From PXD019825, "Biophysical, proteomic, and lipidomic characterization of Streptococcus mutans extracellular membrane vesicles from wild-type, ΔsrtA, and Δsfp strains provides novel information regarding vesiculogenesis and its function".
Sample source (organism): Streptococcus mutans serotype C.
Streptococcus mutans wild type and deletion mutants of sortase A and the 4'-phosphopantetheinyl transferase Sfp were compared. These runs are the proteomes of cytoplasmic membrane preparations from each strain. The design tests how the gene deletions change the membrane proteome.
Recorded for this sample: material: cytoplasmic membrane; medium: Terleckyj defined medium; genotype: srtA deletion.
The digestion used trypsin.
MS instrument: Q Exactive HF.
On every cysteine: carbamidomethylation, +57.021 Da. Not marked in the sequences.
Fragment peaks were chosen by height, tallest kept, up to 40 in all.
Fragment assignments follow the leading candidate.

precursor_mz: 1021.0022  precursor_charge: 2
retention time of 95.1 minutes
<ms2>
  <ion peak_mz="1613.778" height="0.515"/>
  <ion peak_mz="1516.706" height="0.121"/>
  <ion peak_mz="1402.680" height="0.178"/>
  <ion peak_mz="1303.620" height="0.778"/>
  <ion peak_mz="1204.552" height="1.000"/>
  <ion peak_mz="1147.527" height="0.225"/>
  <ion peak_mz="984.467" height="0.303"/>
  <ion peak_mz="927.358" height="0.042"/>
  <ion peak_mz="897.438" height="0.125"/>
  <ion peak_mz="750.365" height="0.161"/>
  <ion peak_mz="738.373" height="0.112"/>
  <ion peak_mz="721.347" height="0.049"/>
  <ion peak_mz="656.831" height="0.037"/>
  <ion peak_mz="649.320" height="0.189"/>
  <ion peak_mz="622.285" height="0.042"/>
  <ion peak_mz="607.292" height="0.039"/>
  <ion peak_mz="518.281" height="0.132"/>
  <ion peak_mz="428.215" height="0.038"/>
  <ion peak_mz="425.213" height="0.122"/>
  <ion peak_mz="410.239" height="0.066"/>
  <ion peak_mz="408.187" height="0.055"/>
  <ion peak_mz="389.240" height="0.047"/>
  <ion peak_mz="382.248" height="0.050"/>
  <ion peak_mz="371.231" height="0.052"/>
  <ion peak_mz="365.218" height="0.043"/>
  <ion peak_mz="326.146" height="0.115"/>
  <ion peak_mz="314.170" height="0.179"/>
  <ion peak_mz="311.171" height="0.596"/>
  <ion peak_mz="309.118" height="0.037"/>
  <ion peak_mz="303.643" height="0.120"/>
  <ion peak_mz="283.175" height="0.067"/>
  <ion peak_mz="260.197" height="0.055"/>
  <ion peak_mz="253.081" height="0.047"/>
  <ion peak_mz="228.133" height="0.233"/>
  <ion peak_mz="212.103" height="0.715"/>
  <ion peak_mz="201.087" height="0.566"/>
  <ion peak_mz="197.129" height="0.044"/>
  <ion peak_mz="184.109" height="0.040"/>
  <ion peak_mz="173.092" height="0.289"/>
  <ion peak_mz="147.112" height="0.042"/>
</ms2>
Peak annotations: 147.11 [y1 +K] | 260.20 [y2 +I] | 389.24 [y3 +E] | 518.28 [y4 +E] | 649.32 [y5 +M] | 750.37 [y6 +T] | 897.44 [y7 +F] | 984.47 [y8 +S] | 1147.53 [y9 +Y] | 1204.55 [y10 +G] | 1303.62 [y11 +V] | 1402.68 [y12 +V] | 1516.71 [y13 +N] | 1613.78 [y14 +P] | 201.09 [b2 +AE] | 314.17 [b3 +I] | 428.22 [b4 +N] | 738.37 [b7 +PNV] | 371.23 [y3-H2O] | 622.29 [b6-NH3] | 721.35 [b7-NH3] | 173.09 [a2] | 184.11 [int(NP-CO)] | 212.10 [int(NP)] | 228.13 [int(IN)] | 311.17 [int(PNV)] | 326.15 [int(NPN)] | 410.24 [int(PNVV)] | 425.21 [int(NPNV)]
Best candidate: AEINPNVVGYSFTMEEIK
Match confidence: near certain, 99%
Modifications: none; Monoisotopic mass: 2039.9874 Da; Precursor mass error: +1.2 ppm; Share of listed intensity explained: 92%; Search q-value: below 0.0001; Stretches of unproven order: A1-E2